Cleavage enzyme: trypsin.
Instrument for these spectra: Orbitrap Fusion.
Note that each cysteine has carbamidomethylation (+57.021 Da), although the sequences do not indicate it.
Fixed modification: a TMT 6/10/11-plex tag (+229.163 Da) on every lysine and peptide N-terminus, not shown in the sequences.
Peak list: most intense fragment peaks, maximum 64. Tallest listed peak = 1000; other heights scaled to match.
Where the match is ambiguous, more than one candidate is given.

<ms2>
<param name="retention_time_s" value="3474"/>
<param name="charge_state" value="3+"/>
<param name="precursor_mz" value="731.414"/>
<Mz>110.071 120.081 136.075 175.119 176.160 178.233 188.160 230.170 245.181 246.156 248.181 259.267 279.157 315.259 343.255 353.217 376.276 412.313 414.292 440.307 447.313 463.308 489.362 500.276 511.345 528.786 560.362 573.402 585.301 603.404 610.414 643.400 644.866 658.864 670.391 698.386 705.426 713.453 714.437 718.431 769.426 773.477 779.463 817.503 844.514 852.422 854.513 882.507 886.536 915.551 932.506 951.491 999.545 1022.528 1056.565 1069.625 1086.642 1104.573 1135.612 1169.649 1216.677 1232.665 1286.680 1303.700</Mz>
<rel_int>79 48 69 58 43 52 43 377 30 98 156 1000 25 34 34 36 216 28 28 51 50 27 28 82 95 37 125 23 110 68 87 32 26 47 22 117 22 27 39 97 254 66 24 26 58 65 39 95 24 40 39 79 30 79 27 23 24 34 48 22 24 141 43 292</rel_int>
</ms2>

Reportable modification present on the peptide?
Yes. Modification list: oxidation on M1 and deamidation on N13.

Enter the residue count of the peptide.
It contains 17 residues.

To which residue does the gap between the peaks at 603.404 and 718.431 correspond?
With a residue mass of 115.027, asparagine (N) with deamidation matches the gap of 115.027.

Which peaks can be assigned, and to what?
376.276 y1 +K; 447.313 y2 +A; 603.404 y4 +GV; 718.431 y5 +N(deam); 817.503 y6 +V; 585.301 b3 +M(ox)AH; 698.386 b4 +L; 769.426 b5 +A; 882.507 b6 +I; 705.426 b5-CH4SO; 670.391 a4; 854.513 a6; 110.071 imm(H); 136.075 imm(Y); 230.170 intact tag

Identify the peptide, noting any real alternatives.
1. M(ox)AHLAIVGSYSVN(deam)GVAK (prob. 0.98)